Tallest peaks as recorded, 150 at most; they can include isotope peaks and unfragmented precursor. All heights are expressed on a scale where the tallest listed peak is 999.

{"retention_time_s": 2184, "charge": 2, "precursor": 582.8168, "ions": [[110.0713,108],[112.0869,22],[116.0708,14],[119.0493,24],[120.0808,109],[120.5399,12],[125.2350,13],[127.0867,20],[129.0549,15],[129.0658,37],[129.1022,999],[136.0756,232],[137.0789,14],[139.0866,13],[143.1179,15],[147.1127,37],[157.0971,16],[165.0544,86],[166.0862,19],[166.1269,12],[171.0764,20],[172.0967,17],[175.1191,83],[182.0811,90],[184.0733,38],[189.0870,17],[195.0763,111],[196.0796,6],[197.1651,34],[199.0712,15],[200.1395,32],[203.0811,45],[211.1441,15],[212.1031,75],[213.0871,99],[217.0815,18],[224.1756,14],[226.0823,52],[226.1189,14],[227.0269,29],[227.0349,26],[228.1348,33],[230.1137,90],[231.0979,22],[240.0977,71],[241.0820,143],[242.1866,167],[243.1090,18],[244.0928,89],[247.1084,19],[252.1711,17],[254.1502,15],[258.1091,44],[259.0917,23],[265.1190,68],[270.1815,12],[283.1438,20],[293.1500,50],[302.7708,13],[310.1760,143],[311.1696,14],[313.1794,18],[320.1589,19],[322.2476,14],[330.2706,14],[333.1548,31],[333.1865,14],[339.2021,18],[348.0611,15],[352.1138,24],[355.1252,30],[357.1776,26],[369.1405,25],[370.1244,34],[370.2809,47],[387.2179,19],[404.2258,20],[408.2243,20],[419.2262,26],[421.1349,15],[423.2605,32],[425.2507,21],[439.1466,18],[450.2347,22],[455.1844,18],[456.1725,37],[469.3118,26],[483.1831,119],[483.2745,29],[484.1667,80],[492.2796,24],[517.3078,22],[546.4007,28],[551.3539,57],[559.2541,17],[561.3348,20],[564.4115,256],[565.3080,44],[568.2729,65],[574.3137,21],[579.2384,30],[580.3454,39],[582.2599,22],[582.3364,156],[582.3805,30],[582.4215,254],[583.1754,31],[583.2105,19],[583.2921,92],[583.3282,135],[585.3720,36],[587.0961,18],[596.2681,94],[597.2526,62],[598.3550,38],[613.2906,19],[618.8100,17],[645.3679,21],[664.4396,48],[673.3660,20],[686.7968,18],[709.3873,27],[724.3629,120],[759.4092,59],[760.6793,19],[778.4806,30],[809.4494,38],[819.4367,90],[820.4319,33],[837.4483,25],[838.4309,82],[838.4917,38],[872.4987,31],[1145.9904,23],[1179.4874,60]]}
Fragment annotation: 182.0811 (y(1)), 310.1760 (y(2)), 423.2605 (y(3)), 551.3539 (y(4)), 664.4396 (y(5)), 778.4806 (y(6)), 258.1091 (b(2)), 492.2796 (b(8)++), 293.1500 (y(2)-NH3), 240.0977 (b(2)-H2O), 241.0820 (b(2)-NH3), 369.1405 (b(3)-H2O), 370.1244 (b(3)-NH3), 483.1831 (b(4)-H2O), 484.1667 (b(4)-NH3), 596.2681 (b(5)-H2O), 597.2526 (b(5)-NH3), 724.3629 (b(6)-H2O), 837.4483 (b(7)-H2O), 838.4309 (b(7)-NH3), 419.2262 (b(7)-H2O++), 483.2745 (b(8)-H2O++), 230.1137 (a(2)), 357.1776 (int. ENL), 370.2809 (int. KLK), 469.3118 (int. NLKL), 136.0756 (immonium Y), 137.0789 (immonium Y 13C)
Possible peptides:
1. QEENLKLKY - 0.99
Elemental formula: C52H85N13O17; Theoretical neutral mass: 1163.6186 Da; Matched intensity: 27%; Backbone bonds with an ion: 7 of 8; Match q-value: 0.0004; Source protein: Arginine--tRNA ligase, cytoplasmic (RARS1, P54136); Neutral mass: 1163.619 Da; Residues the ladder does not order: Q1-E2

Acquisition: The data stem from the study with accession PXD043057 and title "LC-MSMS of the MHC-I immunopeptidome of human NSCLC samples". The sample analysed here came from Homo sapiens. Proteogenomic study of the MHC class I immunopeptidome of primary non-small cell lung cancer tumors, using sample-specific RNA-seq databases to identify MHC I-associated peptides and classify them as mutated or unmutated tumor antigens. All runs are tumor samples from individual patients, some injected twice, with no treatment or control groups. Sample details: material: lung tumor tissue; clinical group: non-small cell lung carcinoma; extract: MHC class I immunoprecipitation (W6/32), eluted peptides. Sample preparation did not include digestion with a protease. The mass spectrometer was orbitrap.